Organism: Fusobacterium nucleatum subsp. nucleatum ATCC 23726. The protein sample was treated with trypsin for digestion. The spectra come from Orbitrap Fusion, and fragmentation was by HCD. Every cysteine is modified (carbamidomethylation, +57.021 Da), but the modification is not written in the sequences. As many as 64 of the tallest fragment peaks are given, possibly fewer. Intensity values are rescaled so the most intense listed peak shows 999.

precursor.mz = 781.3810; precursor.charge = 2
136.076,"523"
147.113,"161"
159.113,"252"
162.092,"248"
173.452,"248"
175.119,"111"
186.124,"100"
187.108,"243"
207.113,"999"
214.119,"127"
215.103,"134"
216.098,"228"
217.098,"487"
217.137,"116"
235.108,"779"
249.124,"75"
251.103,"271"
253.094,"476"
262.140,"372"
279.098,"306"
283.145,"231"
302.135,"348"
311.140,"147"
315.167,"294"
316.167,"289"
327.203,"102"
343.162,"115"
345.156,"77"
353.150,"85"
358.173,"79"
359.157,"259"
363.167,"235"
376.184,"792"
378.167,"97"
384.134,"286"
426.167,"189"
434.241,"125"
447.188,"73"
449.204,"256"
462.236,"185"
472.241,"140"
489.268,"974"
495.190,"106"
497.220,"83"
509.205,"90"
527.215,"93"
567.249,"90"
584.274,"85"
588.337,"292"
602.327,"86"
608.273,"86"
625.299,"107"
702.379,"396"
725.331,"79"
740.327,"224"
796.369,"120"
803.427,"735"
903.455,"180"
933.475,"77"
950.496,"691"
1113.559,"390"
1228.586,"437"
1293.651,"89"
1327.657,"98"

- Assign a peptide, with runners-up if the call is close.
  * FSVDYFTNVLNDK [confident]

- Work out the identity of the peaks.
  {"207.113": "a(2)", "489.268": "y(4)", "376.184": "y(3)", "235.108": "b(2)", "803.427": "y(7)", "950.496": "y(8)", "136.076": "Y immonium", "217.098": "b(2)-H2O", "1228.586": "y(10)", "702.379": "y(6)", "1113.559": "y(9)", "262.140": "y(2)", "302.135": "internal-SVD", "279.098": "internal-DY", "315.167": "internal-TNV", "588.337": "y(5)", "316.167": "b(3)-H2O", "251.103": "internal-DY-CO", "359.157": "y(3)-NH3", "449.204": "b(4)", "159.113": "internal-SV-CO", "187.108": "internal-SV", "363.167": "internal-FTN", "283.145": "internal-YF-CO", "216.098": "internal-TN", "426.167": "internal-DYF", "462.236": "internal-FTNV", "147.113": "y(1)", "311.140": "internal-YF", "472.241": "y(4)-NH3", "215.103": "internal-VD", "214.119": "internal-NV", "343.162": "internal-LND", "327.203": "internal-NVL", "186.124": "internal-NV-CO", "1327.657": "y(11)", "378.167": "internal-VDY", "527.215": "internal-DYFT", "358.173": "y(3)-H2O", "933.475": "y(8)-NH3", "345.156": "internal-FTN-H2O", "249.124": "internal-FT"}